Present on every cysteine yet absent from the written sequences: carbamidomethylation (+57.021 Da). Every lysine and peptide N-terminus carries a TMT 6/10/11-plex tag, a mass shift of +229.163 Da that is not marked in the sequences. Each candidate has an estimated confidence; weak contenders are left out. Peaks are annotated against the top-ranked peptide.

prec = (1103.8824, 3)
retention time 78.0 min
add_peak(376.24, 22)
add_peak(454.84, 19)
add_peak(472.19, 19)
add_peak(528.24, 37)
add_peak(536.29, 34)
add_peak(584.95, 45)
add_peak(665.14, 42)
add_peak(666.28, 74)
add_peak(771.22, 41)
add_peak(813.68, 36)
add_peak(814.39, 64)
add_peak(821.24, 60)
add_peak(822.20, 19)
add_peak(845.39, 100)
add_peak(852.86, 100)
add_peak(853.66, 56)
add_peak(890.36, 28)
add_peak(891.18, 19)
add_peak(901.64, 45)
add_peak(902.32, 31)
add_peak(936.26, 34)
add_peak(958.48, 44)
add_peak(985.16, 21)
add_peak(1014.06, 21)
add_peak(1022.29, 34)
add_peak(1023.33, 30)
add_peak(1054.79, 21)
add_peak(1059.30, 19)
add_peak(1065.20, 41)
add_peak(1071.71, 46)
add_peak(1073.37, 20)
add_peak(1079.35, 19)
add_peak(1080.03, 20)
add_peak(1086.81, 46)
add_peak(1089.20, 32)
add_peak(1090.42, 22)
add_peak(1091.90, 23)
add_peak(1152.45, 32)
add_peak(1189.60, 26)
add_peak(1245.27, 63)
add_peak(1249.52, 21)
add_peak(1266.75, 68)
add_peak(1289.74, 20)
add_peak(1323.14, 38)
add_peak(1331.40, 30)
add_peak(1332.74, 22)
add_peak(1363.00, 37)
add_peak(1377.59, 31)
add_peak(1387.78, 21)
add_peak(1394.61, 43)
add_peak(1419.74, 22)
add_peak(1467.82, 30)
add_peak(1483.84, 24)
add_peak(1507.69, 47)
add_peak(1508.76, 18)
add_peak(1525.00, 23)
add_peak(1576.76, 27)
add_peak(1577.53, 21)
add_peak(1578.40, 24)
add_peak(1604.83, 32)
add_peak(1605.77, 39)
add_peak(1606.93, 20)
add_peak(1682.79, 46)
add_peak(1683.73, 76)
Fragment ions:
y1 376.24
y2 536.29
y3 665.14
y5 821.24
y6 936.26
y7 1065.20
y8 1152.45
y10 1394.61
y11 1507.69
y16++ 1071.71
b5 771.22
b6++ 454.84
b7++ 528.24
b8++ 584.95
b9 1331.40
b9++ 666.28
b12++ 845.39
b13++ 901.64
b14++ 958.48
b15++ 1022.29
b16++ 1080.03
b19++ 1245.27
b21++ 1323.14
b22++ 1387.78
b23++ 1467.82
y9-NH3 1249.52
b6-H2O 890.36
y5 isotope 822.20
b6-H2O isotope 891.18
y11 isotope 1508.76
Plausible peptides:
- VVNNDHFLYWGDIIQNSEDGVECK	99%
Error: +2.3 ppm | Explained intensity: 50% | Bond coverage: 16 of 23 | Protein: Rho GTPase-activating protein 5 (ARHGAP5, Q13017) | Taxon: Homo sapiens

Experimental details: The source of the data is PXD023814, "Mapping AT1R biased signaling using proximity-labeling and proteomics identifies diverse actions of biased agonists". This sample is of Homo sapiens origin. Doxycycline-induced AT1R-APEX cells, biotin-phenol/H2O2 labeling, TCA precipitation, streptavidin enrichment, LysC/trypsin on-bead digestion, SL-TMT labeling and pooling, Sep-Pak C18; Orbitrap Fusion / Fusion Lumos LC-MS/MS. Experimental condition: material: cells (streptavidin-enriched proximity-labeled proteins); genotype: doxycycline-inducible AT1R-APEX overexpression; extract: biotin-streptavidin enrichment; method: TMT multiplexed labeling, Orbitrap. The proteins underwent trypsin digestion. The spectra were recorded with CID fragmentation. Low-resolution MS/MS; allow 0.5 m/z on fragment masses.